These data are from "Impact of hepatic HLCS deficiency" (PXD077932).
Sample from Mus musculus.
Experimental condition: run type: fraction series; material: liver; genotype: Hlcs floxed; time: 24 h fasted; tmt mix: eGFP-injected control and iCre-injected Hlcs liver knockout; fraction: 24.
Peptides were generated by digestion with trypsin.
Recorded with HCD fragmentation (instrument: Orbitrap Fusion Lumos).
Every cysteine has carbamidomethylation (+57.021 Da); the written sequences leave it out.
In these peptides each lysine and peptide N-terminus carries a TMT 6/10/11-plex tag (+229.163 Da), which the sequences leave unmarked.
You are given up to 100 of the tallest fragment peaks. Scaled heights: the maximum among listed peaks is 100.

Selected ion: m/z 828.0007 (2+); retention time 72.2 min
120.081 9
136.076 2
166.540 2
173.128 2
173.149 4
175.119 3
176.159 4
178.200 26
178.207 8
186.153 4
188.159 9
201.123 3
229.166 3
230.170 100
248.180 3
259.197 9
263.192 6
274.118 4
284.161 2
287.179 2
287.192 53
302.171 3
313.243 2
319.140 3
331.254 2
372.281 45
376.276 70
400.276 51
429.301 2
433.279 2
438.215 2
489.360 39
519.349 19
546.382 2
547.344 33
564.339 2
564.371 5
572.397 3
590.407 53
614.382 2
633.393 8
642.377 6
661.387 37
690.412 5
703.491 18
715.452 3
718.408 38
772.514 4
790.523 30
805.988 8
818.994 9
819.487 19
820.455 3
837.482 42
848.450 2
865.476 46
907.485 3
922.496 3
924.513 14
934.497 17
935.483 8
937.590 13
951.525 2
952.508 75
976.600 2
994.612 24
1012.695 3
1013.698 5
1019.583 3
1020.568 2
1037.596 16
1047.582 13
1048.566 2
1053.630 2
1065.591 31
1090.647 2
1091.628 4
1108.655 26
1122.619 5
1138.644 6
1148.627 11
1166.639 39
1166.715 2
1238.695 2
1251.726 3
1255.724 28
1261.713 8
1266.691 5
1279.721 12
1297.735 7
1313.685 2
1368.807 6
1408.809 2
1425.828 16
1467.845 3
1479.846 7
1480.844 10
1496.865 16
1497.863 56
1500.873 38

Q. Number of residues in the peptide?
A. Its length is 11 residues.

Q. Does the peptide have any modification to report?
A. No, none.

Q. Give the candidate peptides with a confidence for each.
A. GIFNGFSITLK
Assignment confidence: 0.99
Alternatives: n/a

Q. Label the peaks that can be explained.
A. 376.276 y1, 489.360 y2, 590.407 y3, 703.491 y4, 790.523 y5, 937.590 y6, 994.612 y7, 1108.655 y8, 1255.724 y9, 1368.807 y10, 287.192 b1, 400.276 b2, 547.344 b3, 661.387 b4, 718.408 b5, 865.476 b6, 952.508 b7, 1065.591 b8, 1166.639 b9, 1279.721 b10, 572.397 y3-H2O, 772.514 y5-H2O, 976.600 y7-H2O, 1090.647 y8-H2O, 1091.628 y8-NH3, 1238.695 y9-NH3, 848.450 b6-NH3, 934.497 b7-H2O, 935.483 b7-NH3, 1047.582 b8-H2O, 1048.566 b8-NH3, 1148.627 b9-H2O, 1261.713 b10-H2O, 259.197 a1, 372.281 a2, 519.349 a3, 633.393 a4, 690.412 a5, 837.482 a6, 924.513 a7, 1037.596 a8, 1138.644 a9, 1251.726 a10, 818.994 parent-H2O++, 819.487 parent-NH3++, 173.128 internal SI-CO, 201.123 internal SI, 284.161 internal SIT-H2O, 302.171 internal SIT, 319.140 internal FNG, 120.081 immonium F, 230.170 intact tag

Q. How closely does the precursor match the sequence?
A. By calculation the m/z is 828.0003, which means an error of +0.5 ppm.